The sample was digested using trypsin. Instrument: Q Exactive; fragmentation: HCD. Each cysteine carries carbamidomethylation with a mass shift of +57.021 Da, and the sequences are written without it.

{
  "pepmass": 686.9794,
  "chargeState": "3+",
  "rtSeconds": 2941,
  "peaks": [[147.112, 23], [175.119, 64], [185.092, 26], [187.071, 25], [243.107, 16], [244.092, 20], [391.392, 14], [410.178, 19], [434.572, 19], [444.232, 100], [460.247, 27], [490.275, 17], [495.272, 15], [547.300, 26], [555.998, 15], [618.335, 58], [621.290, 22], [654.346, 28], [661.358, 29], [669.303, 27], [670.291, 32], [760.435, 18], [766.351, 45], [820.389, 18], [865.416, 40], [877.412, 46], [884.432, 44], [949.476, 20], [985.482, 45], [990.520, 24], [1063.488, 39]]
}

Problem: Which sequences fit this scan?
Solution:
#1 ANSHIDGAVMGEGSDAGPFAR | near certain

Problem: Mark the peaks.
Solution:
ion	m/z
y1	175.119
DGA internal	244.092
b4	410.178
y4	490.275
y5	547.300
y6	618.335
b8	766.351
y8	820.389
b9	865.416
y9	877.412
y11	1063.488